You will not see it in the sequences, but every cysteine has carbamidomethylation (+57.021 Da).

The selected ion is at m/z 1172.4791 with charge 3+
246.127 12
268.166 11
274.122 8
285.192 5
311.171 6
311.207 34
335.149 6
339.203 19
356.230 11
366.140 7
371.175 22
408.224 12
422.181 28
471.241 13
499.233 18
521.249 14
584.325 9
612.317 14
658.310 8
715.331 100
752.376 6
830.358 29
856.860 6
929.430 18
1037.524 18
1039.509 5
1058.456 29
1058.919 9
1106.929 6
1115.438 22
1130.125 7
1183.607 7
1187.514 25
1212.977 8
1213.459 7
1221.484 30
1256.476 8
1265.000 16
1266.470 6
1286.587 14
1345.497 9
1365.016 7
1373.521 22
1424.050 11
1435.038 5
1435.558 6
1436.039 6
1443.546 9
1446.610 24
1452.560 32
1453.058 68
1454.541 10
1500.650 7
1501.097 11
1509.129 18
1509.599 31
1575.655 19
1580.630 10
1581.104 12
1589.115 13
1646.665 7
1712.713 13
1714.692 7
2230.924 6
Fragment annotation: y2 (335.15); y3 (422.18); y4 (521.25); y5 (658.31); y6 (715.33); y7 (830.36); y8 (929.43); y10 (1187.51); y11 (1286.59); y12 (1446.61); y13 (1575.66); y14 (1712.71); y14++ (856.86); y21++ (1221.48); y22++ (1265.00); y24++ (1373.52); y25++ (1424.05); y26++ (1452.56); y28++ (1589.12); b4 (339.20); b5 (499.23); b6 (612.32); y21-NH3++ (1212.98); y22-NH3++ (1256.48); y24-NH3++ (1365.02); y26-H2O++ (1443.55); b8-H2O (752.38); a4 (311.21); a5 (471.24); a6 (584.33); int. LC-CO (246.13); int. GPL (268.17); int. LC (274.12); int. PLC (371.18); y26++ M+1 (1453.06)
Candidate: AGPLCLGTGCSPDNGGCEHECVEEVDGHVSCR
Assignment confidence: confident, 99%
Modifications: only the fixed ones
Theoretical neutral mass: 3514.4065 Da
Error: +2.6 ppm
Explained intensity: 70%
Cleavages seen: 19 of 31
Protein match: Endosialin (CD248, Q9HCU0)
Species: Homo sapiens

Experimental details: Sample source (organism): Homo sapiens. Proteins were cut into peptides with trypsin. Which fragmentation method? HCD.